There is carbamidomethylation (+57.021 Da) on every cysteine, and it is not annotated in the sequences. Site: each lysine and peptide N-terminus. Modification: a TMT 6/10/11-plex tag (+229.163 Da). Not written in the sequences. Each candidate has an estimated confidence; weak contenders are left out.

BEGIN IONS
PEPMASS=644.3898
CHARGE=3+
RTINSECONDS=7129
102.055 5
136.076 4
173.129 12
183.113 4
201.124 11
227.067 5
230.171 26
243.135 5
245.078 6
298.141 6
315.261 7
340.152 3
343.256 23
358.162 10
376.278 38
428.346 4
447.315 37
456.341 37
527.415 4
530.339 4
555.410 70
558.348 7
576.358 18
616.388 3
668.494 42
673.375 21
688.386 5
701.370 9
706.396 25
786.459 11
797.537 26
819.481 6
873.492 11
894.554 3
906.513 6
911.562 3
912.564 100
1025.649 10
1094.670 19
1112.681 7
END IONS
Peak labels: 376.278 y1+ +K; 447.315 y2+ +A; 819.481 y6+; 343.256 b1+ +I; 456.341 b2+ +L; 797.537 b5+ +ILD; 912.564 b6+ +D; 1112.681 b8+ +SL; 894.554 b6-H2O+; 1094.670 b8-H2O+; 315.261 a1+; 428.346 a2+; 173.129 int. SL-CO; 183.113 int. SL-H2O; 201.124 int. SL; 230.171 cleaved tag
Matches:
#1 ILILDDSLSAVDAK: leaning
#2 ILILDDLSSAVDAK: doubtful
Precursor neutral mass: 1930.148 Da

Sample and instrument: This one is from Desulfitobacterium hafniense DCB-2. Conditions of this sample: strain: DCB-2; material: cells; extract: OFF-Gel peptide fraction; fraction: 01. Peptides were generated by digestion with trypsin. How were the spectra acquired? On Orbitrap Fusion Lumos, using HCD.